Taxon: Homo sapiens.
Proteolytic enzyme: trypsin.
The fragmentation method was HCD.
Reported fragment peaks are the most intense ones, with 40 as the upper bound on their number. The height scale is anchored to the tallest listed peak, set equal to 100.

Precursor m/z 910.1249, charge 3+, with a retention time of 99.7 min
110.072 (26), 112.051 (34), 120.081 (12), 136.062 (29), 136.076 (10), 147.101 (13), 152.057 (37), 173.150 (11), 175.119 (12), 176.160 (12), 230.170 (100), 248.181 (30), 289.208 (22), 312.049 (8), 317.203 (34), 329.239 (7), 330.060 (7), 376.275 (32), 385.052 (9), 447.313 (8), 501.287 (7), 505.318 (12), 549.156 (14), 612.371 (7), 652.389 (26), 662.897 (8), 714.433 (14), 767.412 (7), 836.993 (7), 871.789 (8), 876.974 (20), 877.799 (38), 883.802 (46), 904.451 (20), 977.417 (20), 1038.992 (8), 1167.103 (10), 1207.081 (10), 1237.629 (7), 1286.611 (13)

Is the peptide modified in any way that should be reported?
Yes, specifically a TMT 6/10/11-plex tag on the N-terminus, carbamidomethylation on C5, phosphorylation on Y9, a TMT 6/10/11-plex tag on K13 and a TMT 6/10/11-plex tag on K17.

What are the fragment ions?
y1 +K[TMT6plex] at 376.275 | y2 +E at 505.318 | y3 +F at 652.389 | y4 +D at 767.412 | y6++ +VK[TMT6plex] at 612.371 | y7++ +T at 662.897 | b1 +[TMT6plex]-S at 317.203 | b3 +PS at 501.287 | b7 at 977.417 | b14++ at 1038.992 | a1 at 289.208 | p-NH3+++ at 904.451 | immonium F at 120.081 | immonium Y at 136.076 | cleaved tag at 230.170

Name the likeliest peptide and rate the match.
[TMT6plex]-SPSSC[Carbamidomethyl]NDLY[Phospho]ATVK[TMT6plex]DFEK[TMT6plex]
Assignment confidence: 98%
Other candidates: n/a

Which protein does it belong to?
Phosphoprotein associated with glycosphingolipid-enriched microdomains 1 (PAG1, Q9NWQ8), residues 351 to 367.

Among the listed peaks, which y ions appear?
y1, y2, y3, y4, y6 and y7.

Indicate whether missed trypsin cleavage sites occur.
1, on the C-terminal side of K13.

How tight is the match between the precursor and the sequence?
+3.4 ppm, based on a calculated m/z of 910.1218.